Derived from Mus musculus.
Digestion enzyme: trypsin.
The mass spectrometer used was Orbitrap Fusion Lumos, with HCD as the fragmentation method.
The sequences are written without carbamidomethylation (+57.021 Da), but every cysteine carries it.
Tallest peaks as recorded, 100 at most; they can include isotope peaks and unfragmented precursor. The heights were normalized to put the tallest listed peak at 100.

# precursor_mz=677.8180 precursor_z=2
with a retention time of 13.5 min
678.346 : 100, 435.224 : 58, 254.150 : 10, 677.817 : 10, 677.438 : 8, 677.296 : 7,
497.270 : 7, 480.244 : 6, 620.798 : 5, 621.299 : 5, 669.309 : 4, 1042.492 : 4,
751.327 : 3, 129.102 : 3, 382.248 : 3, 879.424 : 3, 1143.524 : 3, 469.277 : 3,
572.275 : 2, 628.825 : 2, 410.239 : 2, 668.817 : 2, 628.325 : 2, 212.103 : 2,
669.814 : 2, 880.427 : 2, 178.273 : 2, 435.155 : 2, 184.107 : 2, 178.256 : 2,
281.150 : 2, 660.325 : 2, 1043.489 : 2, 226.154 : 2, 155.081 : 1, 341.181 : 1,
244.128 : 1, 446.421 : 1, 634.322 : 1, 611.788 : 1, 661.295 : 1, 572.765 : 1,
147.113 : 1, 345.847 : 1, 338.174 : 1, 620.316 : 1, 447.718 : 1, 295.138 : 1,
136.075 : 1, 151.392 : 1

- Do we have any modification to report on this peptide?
  The answer is no.

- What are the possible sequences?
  {"NPTYKEVCSEK": 0.99}

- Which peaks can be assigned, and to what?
  129.10 [y1-H2O], 136.08 [immonium Y], 147.11 [y1], 184.11 [a2], 212.10 [b2], 295.14 [b3-H2O], 572.28 [y9^2], 611.79 [y10-H2O^2], 620.80 [y10^2], 621.30 [y10^2 13C], 668.82 [p-H2O^2], 669.31 [p-NH3^2], 669.81 [p-NH3^2 13C], 677.82 [p^2], 751.33 [y6], 879.42 [y7], 880.43 [y7 13C], 1042.49 [y8], 1043.49 [y8 13C], 1143.52 [y9]

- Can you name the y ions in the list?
  y1, y6, y7, y8, y9 and y10.

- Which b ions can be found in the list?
  b2.

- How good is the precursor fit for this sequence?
  By calculation the m/z is 677.8190, which means an error of -1.5 ppm.

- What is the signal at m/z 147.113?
  The peak at m/z 147.113 comes from y1, that is, the last residue (K), charge 1+.